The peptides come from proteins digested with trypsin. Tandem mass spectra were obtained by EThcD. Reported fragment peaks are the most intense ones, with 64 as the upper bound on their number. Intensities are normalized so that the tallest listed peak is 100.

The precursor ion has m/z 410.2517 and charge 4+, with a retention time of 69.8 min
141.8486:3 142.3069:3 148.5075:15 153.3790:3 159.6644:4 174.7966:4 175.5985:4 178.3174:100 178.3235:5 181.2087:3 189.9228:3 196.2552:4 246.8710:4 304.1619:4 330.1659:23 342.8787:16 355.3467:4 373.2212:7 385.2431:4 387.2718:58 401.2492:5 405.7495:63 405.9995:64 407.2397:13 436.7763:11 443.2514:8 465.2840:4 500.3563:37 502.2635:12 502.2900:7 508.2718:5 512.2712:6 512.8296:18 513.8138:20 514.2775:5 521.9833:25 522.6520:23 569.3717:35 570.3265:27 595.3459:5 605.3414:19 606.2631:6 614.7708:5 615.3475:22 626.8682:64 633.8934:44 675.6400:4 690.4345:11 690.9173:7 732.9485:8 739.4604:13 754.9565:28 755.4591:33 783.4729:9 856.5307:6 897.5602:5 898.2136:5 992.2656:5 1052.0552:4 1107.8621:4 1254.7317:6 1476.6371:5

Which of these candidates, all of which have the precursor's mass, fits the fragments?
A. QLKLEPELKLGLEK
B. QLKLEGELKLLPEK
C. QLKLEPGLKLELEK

C
How many b, y, c and z ions does each candidate match? 13 for A, 10 for B and 19 for C.

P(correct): 99%
Peaks accounted for:
342.8787	y9^3
373.2212	z3
387.2718	c3
405.7495	p-H2O^4
405.9995	p-NH3^4
436.7763	y7^2
465.2840	y8^2
500.3563	c4
502.2635	z4
512.8296	c9^2
513.8138	y9^2
569.3717	c10^2
570.3265	z10^2
595.3459	b5-NH3
615.3475	z5
626.8682	z11^2
633.8934	c11^2
690.4345	c12^2
690.9173	z12^2
754.9565	c13^2
755.4591	c13^2 iso1
783.4729	c7
856.5307	z7